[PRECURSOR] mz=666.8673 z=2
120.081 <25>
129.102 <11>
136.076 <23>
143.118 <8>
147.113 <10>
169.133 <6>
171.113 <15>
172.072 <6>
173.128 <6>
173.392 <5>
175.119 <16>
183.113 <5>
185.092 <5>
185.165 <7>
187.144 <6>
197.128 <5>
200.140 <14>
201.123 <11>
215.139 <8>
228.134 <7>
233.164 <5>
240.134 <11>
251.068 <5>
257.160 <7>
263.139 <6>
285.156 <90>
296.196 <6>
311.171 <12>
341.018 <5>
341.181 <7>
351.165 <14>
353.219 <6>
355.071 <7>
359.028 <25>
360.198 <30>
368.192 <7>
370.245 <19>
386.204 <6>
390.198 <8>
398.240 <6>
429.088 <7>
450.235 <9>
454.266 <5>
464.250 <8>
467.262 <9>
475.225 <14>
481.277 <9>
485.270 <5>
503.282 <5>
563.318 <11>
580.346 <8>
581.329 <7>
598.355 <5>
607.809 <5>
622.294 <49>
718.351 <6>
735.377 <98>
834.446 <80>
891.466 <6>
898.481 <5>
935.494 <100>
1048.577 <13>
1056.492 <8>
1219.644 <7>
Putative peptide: LGNLTVIFDANR (firm, 99%)
Calculated monoisotopic mass: 1331.7197 Da
Precursor mass error: +0.2 ppm
Backbone bonds with an ion: 10 of 11
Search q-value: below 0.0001
Observed mass: 1331.720 Da
Order taken from the database: A10-N11
Identified fragments: 120.081: imm. F; 143.118: a2; 171.113: b2; 172.072: GN internal; 173.128: TV-CO internal; 175.119: y1; 183.113: TV-H2O internal; 187.144: LT-CO internal; 197.128: LT-H2O internal; 200.140: NL-CO internal; 201.123: TV internal; 215.139: LT internal; 228.134: NL internal; 257.160: a3; 285.156: b3; 360.198: y3; 368.192: y6++; 370.245: a4; 386.204: GNLT internal; 398.240: b4; 475.225: y4; 481.277: b5-H2O; 580.346: b6-H2O; 581.329: b6-NH3; 598.355: b6; 622.294: y5; 718.351: y6-NH3; 735.377: y6; 834.446: y7; 935.494: y8; 1048.577: y9; 1219.644: y11

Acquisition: Proteins were proteolysed with trypsin. These are HCD spectra acquired on Orbitrap Fusion.